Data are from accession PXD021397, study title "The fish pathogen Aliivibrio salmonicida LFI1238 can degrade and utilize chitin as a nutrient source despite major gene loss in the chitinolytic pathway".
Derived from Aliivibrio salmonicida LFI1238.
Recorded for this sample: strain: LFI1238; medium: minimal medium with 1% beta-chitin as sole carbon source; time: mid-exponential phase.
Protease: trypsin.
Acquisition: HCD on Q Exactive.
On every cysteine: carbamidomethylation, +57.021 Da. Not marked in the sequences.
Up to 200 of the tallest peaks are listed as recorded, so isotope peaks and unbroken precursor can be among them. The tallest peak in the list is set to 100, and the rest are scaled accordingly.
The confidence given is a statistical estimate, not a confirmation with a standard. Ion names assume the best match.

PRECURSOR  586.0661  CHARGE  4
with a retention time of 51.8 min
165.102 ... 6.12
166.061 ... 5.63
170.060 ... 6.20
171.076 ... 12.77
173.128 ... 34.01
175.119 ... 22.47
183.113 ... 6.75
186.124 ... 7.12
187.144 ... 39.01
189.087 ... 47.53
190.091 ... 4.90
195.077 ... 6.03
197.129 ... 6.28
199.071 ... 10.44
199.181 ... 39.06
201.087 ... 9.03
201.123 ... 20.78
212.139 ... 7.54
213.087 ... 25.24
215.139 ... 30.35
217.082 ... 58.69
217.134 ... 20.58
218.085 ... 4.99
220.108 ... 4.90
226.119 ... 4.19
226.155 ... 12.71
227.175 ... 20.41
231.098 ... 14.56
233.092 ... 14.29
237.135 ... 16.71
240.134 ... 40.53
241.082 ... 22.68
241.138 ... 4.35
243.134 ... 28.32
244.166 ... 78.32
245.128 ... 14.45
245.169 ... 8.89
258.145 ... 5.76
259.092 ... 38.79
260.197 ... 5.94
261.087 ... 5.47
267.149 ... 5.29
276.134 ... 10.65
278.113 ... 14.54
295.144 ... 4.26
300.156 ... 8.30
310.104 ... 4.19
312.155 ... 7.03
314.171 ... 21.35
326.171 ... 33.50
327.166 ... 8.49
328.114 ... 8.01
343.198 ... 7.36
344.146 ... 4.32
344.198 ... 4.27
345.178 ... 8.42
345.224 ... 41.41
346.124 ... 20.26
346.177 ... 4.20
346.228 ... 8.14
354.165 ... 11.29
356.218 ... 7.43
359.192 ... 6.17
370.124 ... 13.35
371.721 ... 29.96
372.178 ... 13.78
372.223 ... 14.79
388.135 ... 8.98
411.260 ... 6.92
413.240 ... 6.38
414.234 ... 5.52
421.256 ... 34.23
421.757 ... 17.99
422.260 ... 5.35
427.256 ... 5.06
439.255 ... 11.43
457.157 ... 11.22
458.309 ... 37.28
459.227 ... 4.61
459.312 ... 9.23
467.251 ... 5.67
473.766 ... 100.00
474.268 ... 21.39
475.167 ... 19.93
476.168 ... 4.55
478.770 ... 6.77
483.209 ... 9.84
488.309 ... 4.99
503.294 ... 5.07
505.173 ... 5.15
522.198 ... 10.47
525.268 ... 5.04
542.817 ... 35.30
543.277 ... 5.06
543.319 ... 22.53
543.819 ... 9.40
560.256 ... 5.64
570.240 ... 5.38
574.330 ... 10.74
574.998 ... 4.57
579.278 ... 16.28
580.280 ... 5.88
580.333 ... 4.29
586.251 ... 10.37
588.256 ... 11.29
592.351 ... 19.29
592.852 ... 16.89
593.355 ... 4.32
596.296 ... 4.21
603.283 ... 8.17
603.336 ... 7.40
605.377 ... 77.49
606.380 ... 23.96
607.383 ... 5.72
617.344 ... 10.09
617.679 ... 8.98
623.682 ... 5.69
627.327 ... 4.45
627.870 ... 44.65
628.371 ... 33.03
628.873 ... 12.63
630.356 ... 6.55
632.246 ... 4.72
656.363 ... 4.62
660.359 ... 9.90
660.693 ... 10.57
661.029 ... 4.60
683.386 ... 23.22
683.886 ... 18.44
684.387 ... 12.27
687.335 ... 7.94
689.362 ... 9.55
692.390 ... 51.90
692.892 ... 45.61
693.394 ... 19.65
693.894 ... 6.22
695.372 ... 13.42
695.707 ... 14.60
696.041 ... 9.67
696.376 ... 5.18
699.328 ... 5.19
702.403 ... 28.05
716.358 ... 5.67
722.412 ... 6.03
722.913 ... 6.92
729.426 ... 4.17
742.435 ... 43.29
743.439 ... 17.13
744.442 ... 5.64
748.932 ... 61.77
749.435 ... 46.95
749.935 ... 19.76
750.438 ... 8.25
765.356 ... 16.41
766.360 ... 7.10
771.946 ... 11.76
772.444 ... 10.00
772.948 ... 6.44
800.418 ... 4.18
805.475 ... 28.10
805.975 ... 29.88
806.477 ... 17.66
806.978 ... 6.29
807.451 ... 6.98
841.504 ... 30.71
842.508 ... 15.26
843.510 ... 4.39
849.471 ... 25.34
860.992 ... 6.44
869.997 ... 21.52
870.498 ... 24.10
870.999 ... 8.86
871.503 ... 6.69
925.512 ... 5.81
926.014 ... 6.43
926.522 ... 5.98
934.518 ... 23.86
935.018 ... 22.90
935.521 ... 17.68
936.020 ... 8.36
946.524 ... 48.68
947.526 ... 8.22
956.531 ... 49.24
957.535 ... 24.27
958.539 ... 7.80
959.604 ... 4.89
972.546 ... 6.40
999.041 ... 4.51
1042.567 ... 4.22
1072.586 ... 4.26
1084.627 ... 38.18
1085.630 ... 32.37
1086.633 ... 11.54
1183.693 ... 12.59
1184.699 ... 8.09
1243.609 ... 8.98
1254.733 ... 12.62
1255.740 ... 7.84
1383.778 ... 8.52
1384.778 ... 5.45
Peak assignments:
175.12,y1
345.22,y3
458.31,y4
605.38,y5
742.44,y6
371.72,y6(2+)
841.50,y7
421.26,y7(2+)
956.53,y8
478.77,y8(2+)
1084.63,y9
542.82,y9(2+)
1183.69,y10
592.35,y10(2+)
1254.73,y11
627.87,y11(2+)
1383.78,y12
692.39,y12(2+)
748.93,y13(2+)
805.48,y14(2+)
870.00,y15(2+)
580.33,y15(3+)
934.52,y16(2+)
999.04,y17(2+)
695.37,y18(3+)
258.15,b3
345.18,b4
683.39,y12-H2O(2+)
860.99,y15-H2O(2+)
925.51,y16-H2O(2+)
240.13,b3-H2O
327.17,b4-H2O
300.16,internal EAV
314.17,internal LEA
328.11,internal SEE-H2O
343.20,internal VKD
346.12,internal SEE
354.17,internal EEL-H2O
356.22,internal ELL
370.12,internal EEE-H2O
372.18,internal EEL
388.14,internal EEE
413.24,internal LEAV
414.23,internal AVKD
427.26,internal LLEA
475.17,internal SEEE
241.14,b3-H2O isotope
346.23,y3 isotope
372.22,y6(2+) isotope
421.76,y7(2+) isotope
422.26,y7(2+) 2nd isotope
459.31,y4 isotope
476.17,internal SEEE isotope
543.32,y9(2+) isotope
543.82,y9(2+) 2nd isotope
592.85,y10(2+) isotope
593.36,y10(2+) 2nd isotope
606.38,y5 isotope
607.38,y5 2nd isotope
628.37,y11(2+) isotope
628.87,y11(2+) 2nd isotope
683.89,y12-H2O(2+) isotope
684.39,y12-H2O(2+) 2nd isotope
692.89,y12(2+) isotope
693.39,y12(2+) 2nd isotope
693.89,y12(2+) 3rd isotope
695.71,y18(3+) isotope
696.04,y18(3+) 2nd isotope
696.38,y18(3+) 3rd isotope
743.44,y6 isotope
744.44,y6 2nd isotope
749.44,y13(2+) isotope
749.94,y13(2+) 2nd isotope
750.44,y13(2+) 3rd isotope
805.98,y14(2+) isotope
806.48,y14(2+) 2nd isotope
806.98,y14(2+) 3rd isotope
842.51,y7 isotope
843.51,y7 2nd isotope
870.50,y15(2+) isotope
871.00,y15(2+) 2nd isotope
871.50,y15(2+) 3rd isotope
926.01,y16-H2O(2+) isotope
926.52,y16-H2O(2+) 2nd isotope
935.02,y16(2+) isotope
935.52,y16(2+) 2nd isotope
936.02,y16(2+) 3rd isotope
957.54,y8 isotope
958.54,y8 2nd isotope
1085.63,y9 isotope
1086.63,y9 2nd isotope
1184.70,y10 isotope
1255.74,y11 isotope
1384.78,y12 isotope
Top hit: GSLSEEELLEAVKDVHFIGLR
Confidence: 0.99
Modifications: none | Calculated mass: 2340.2325 Da | Bonds covered: 17 of 20 | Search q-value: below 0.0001 | Source protein: D-3-phosphoglycerate dehydrogenase (serA, B6EKP8) | Location: 40-60 | Organism: Aliivibrio salmonicida | Measured neutral mass: 2340.235 Da | Order not fixed by the main ion series: G1-L3, G19-L20
Apparently also in the isolation window: ILPFVDEVLK (2+), giving b2 227.18, y2 260.20, y4 488.31, y5 603.34, y6 702.40, y7 849.47, y8 946.52